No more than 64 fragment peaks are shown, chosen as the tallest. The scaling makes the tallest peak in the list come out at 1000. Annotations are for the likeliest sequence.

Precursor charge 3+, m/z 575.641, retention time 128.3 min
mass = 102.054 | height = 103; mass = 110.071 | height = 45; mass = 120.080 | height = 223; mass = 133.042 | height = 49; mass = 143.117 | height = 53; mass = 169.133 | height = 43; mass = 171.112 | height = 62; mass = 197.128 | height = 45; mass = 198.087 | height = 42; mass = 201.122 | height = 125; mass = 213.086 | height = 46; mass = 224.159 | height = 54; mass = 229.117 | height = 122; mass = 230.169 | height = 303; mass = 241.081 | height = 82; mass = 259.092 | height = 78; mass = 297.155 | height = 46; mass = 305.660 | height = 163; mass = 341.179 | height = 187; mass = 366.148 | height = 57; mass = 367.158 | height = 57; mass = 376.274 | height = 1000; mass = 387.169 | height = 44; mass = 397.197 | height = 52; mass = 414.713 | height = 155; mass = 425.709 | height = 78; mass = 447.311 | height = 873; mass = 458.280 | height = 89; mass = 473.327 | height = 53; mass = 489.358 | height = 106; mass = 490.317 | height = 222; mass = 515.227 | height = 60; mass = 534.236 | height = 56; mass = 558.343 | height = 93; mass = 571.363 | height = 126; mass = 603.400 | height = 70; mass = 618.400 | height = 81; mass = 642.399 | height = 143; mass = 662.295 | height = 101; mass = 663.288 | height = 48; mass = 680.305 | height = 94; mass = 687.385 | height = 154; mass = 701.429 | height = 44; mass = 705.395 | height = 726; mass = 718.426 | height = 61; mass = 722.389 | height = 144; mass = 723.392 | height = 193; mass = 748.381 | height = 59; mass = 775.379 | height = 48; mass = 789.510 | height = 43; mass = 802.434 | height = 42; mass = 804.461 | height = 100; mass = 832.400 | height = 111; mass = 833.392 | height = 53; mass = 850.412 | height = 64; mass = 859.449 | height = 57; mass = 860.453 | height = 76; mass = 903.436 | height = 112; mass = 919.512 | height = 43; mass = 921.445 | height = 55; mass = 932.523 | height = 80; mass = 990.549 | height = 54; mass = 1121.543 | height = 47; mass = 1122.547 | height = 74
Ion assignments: 376.274 [y1], 447.311 [y2], 705.395 [y4], 230.169 [tag ion], 120.080 [imm F], 687.385 [y4-18], 201.122 [int(VE-28)], 229.117 [int(VE)], 903.436 [b9-18], 832.400 [b8-18], 102.054 [imm E], 662.295 [b6-18], 804.461 [y5], 680.305 [b6], 558.343 [y3-18], 241.081 [int(EE-18)], 932.523 [y7], 259.092 [int(EE)], 850.412 [b8], 171.112 [int(LG)], 515.227 [b5-18], 366.148 [int(SMF)], 921.445 [b9], 224.159 [y2^2+], 143.117 [int(LG-28)], 775.379 [b7-18], 297.155 [b3-18], 198.087 [b2-18]
Match: QSVSMFLGAVEEAK[TMT6plex]
P(correct): 0.99
Close rivals: none found
PTMs: a TMT 6/10/11-plex tag on K14
Molecular formula: C73[13C]4H126N17[15N]O24S
Monoisotopic mass: 1723.9018 Da
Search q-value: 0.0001
From protein: aldehyde dehydrogenase (NAD(+)) (ALDH7A1, A0ABI7ZYH5)
Protein positions: 451-464
Neutral mass: 1723.901 Da
Order taken from the database: Q1-F6

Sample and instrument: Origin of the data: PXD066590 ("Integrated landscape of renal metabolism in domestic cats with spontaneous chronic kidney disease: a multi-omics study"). Sample origin: Felis catus. Conditions of this sample: material: kidney cortex. For digestion, trypsin was used. Run on Orbitrap Fusion Lumos.